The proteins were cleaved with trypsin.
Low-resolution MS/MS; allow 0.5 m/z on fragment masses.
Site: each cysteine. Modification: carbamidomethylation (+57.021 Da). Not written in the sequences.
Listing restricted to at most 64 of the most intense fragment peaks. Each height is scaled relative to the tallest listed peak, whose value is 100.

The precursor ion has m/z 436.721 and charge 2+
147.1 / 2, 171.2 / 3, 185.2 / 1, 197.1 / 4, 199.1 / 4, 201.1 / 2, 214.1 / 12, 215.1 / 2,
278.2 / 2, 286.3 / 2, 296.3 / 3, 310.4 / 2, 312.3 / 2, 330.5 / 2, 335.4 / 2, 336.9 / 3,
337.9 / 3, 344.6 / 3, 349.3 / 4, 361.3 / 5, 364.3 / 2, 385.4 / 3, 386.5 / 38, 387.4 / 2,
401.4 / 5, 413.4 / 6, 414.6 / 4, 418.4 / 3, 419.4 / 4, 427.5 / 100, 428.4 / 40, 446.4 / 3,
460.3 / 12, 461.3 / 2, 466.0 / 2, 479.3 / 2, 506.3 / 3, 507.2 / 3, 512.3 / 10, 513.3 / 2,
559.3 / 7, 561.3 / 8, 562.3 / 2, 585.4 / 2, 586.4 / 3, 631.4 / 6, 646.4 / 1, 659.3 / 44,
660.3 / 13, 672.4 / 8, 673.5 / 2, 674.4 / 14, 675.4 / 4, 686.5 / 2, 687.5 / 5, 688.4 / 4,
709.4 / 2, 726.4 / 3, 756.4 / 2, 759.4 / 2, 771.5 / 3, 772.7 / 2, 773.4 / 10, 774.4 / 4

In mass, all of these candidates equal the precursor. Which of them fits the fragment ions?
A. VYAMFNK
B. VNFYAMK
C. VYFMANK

B

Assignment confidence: high
Fragment assignments: y1 (147.1) | b2-NH3 (197.1) | b2 (214.1) | y2 (278.2) | y3 (349.3) | b3 (361.3) | p-H2O++ (427.5) | b4-H2O (506.3) | y4 (512.3) | y4 M+1 (513.3) | y5 (659.3) | y5 M+1 (660.3) | b6-NH3 (709.4) | b6 (726.4) | y6-NH3 (756.4) | y6 (773.4) | y6 M+1 (774.4)